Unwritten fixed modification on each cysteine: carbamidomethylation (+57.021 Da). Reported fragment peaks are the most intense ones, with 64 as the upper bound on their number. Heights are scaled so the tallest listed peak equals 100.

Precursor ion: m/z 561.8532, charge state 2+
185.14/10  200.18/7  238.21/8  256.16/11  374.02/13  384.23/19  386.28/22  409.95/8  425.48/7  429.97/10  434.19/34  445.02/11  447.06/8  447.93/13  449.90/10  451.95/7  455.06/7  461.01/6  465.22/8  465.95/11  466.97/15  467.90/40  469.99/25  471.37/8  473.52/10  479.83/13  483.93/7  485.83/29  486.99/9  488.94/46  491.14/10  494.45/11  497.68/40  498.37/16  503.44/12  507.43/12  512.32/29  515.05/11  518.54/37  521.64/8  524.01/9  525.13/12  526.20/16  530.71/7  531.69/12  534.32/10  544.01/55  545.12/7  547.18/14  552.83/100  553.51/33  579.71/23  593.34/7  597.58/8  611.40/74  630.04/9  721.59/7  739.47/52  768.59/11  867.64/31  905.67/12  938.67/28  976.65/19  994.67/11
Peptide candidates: {"SPAKKPKPAAK": "99%"}
Mods: none | Monoisotopic mass: 1121.6921 Da | Error: -0.2 ppm | Bonds covered: 8 of 10 | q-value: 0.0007 | Source protein: Histone H1.0 (H1-0, A0A6J0T411) | Residues: 132-142 | Observed mass: 1121.692 Da | Residues whose order the peaks leave open: P6-K7, P8-A9
Interpreted peaks: b2 at 185.14; y2-H2O at 200.18; b3-H2O at 238.21; b3 at 256.16; b4 at 384.23; y4 at 386.28; y8^2+ at 434.19; y9^2+ at 469.99; b10^2+ at 488.94; b5 at 512.32; y10^2+ at 518.54; p-H2O^2+ at 552.83; y6-H2O at 593.34; y6 at 611.40; y7-H2O at 721.59; y7 at 739.47; y8 at 867.64; b9 at 905.67; y9 at 938.67; b10 at 976.65

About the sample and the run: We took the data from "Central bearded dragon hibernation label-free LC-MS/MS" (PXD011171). This one is from Pogona vitticeps. Protease for the digest: trypsin. The mass spectrometer was Orbitrap Fusion Lumos. Expect fragment mass errors of up to 0.5 m/z.